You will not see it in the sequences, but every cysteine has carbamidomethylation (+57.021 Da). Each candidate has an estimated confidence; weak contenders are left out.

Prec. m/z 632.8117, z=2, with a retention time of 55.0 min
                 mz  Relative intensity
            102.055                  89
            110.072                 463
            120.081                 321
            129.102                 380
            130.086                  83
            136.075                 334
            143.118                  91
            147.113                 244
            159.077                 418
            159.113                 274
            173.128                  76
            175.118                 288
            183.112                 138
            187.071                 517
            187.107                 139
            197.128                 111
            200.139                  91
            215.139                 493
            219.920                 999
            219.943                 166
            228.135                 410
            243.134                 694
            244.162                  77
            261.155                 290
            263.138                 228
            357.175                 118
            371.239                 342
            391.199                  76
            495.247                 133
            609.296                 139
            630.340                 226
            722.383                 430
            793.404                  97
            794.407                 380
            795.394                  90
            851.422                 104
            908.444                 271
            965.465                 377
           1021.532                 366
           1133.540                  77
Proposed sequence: DALNELNSFNK (confidence 99%)
Molecular formula: C54H85N15O20
Explained intensity: 35%
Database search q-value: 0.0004
Order not shown by the fragments: D1-A2, S8-F9
Fragment assignments:
- y1, 147.113
- y2, 261.155
- y4, 495.247
- y5, 609.296
- y6, 722.383
- y7, 851.422
- y8, 965.465
- b2, 187.071
- y1-H2O, 129.102
- y1-NH3, 130.086
- y3-NH3, 391.199
- a2, 159.077
- internal LNE, 357.175
- E immonium, 102.055
- F immonium, 120.081

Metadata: This one is from Drosophila melanogaster. Conditions of this sample: material: flight muscle. The protease here was trypsin. Fragmentation was carried out by HCD, with Q Exactive HF as the instrument.